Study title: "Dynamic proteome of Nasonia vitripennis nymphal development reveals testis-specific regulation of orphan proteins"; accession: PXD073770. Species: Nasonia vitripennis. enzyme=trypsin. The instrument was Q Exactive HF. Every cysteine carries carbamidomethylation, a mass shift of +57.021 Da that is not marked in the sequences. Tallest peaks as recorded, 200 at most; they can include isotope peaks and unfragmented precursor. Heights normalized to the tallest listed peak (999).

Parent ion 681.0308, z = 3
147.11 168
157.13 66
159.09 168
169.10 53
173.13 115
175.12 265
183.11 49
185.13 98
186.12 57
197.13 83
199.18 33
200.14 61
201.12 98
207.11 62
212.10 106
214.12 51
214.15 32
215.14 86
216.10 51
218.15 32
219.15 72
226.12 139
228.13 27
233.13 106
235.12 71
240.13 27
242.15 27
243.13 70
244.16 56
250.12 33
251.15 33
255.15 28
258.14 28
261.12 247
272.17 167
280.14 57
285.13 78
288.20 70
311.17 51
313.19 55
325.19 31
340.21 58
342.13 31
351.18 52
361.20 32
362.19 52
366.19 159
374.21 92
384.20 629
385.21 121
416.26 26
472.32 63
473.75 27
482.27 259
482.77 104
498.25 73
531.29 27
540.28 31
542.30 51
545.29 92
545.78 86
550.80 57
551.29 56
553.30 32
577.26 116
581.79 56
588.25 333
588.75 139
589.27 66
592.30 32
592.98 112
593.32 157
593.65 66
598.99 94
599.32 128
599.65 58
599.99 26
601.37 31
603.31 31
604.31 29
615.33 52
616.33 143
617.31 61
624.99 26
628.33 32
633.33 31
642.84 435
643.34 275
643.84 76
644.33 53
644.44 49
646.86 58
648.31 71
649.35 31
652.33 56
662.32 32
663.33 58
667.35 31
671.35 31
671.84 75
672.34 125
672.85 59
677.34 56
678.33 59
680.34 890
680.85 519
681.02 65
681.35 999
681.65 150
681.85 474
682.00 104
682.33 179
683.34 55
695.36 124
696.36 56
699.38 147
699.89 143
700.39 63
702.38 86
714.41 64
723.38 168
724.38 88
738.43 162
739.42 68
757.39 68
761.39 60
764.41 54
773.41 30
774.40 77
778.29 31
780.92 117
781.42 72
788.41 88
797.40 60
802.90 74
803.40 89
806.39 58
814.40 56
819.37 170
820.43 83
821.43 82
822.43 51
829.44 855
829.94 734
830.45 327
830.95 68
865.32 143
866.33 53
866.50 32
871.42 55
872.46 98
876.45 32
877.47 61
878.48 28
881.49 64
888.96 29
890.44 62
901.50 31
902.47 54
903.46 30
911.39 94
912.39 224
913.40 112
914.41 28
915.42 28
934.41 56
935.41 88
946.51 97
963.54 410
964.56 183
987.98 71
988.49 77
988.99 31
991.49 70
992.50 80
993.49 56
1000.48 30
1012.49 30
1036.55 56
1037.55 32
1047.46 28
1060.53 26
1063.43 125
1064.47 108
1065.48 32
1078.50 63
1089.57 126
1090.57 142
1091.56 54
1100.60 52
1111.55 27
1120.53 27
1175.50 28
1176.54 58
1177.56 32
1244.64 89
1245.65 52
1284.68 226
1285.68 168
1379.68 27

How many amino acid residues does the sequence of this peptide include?
Peptide length = 17 residues.

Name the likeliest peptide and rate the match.
VFHPYLPSHPQHELALR (99%)

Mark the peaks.
y1	175.12
y2	288.20
y4	472.32
y5	601.37
y6	738.43
y8	963.54
y8^2	482.27
y9	1100.60
y9^2	550.80
y11	1284.68
y11^2	642.84
y12^2	699.38
y13^2	780.92
y14^2	829.44
y14^3	553.30
y15^3	598.99
b3	384.20
b11^2	652.33
y8-NH3	946.51
y8-NH3^2	473.75
b3-H2O	366.19
b9-H2O	1060.53
a2	219.15
int. PYL	374.21
int. PYLPSH	695.36
b3 iso1	385.21
y8^2 iso1	482.77
y15^3 iso1	599.32
y15^3 iso2	599.65
y15^3 iso3	599.99
y11^2 iso1	643.34
y11^2 iso2	643.84
int. PYLPSH iso1	696.36
y12^2 iso1	699.89
y12^2 iso2	700.39
y13^2 iso1	781.42
y14^2 iso1	829.94
y14^2 iso2	830.45
y14^2 iso3	830.95
y11 iso1	1285.68